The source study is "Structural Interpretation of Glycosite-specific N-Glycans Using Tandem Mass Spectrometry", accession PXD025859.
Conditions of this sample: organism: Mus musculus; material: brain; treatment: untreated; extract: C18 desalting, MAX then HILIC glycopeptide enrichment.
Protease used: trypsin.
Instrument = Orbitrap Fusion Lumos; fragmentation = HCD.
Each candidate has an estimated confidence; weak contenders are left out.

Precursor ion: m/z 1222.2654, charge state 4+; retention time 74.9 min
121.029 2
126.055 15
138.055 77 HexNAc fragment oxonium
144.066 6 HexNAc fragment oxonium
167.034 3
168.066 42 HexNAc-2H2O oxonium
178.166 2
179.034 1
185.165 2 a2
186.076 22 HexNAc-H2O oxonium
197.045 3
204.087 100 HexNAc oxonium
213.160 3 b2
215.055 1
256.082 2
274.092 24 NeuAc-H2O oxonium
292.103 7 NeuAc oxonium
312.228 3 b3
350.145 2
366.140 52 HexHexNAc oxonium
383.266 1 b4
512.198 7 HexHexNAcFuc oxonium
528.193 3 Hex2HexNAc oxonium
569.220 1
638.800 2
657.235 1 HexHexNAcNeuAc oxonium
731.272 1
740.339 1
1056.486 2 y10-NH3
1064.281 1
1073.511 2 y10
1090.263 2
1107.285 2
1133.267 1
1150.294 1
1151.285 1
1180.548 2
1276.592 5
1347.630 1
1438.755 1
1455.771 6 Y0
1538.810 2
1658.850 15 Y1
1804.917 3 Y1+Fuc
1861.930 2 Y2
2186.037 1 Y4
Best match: VLVAPPSEEANTTK with an N-glycan of about 3430 Da, composition not settled
Reliability: probable
Observed mass: 4885.032 Da